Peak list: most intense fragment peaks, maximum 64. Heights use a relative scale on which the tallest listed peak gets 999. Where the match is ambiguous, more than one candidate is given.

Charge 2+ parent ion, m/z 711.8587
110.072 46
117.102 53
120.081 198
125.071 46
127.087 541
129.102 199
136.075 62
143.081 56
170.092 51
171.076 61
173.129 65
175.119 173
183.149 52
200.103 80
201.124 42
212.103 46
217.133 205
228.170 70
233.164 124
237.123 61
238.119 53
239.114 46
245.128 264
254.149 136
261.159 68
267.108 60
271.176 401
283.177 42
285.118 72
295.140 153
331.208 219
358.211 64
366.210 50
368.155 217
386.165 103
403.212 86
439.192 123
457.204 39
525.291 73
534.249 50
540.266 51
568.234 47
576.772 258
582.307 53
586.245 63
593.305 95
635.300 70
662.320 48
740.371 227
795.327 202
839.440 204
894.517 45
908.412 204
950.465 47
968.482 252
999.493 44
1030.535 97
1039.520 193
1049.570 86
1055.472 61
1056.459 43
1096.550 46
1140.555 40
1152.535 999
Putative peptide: (carb)-VKPFIC(cam)TMPMR
Est. probability: 99%
Molecular formula: C62H103N17O15S3 | Error: +3.3 ppm | Cleavages seen: 9 of 10 | Taxon: Homo sapiens | Measured neutral mass: 1421.703 Da
What each peak is:
175.119,y1
403.212,y3
534.249,y4
635.300,y5
795.327,y6
908.412,y7
1055.472,y8
1152.535,y9
576.772,y9(2+)
143.081,b1
271.176,b2
254.149,b2-17
358.211,internal-PFI
120.081,immonium F

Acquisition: The sample was taken from Homo sapiens. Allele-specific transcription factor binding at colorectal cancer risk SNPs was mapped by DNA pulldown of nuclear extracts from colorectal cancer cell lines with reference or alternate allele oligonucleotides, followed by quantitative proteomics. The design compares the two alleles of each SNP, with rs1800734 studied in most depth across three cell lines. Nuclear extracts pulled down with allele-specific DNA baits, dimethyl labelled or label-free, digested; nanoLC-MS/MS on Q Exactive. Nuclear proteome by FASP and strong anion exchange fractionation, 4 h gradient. Experimental condition: strain: LoVo. Peptides were produced with trypsin as the protease. These are HCD spectra.